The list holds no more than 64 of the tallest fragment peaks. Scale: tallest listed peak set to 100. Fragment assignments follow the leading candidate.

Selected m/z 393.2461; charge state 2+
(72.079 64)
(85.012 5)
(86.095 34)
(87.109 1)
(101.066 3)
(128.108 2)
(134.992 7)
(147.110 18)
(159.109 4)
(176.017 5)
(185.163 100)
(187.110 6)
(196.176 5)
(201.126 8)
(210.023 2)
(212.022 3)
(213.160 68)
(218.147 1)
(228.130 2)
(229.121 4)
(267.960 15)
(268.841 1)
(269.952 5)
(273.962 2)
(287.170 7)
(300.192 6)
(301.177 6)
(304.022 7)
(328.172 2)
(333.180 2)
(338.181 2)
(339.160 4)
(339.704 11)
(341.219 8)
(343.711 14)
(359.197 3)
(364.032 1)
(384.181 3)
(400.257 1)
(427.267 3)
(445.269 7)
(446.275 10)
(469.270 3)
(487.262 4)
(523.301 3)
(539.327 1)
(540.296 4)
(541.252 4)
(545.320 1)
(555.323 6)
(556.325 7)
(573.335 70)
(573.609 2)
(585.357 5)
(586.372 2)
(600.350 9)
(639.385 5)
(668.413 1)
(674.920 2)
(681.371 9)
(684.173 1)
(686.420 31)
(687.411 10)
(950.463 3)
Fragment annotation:
immonium V: 72.079
y6+: 686.420
y1+: 147.110
y6++: 343.711
b2+: 201.126
b3+: 300.192
b6+: 639.385
y4-NH3+: 469.270
y2+: 218.147
y6-H2O+: 668.413
Top hit: VTVK[+43.0058]PAK
Confidence in the match: tentative

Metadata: The sample was obtained from Morus alba. The peptides result from digestion with trypsin. Instrument and fragmentation method: 6550 iFunnel Q-TOF LC/MS, CID.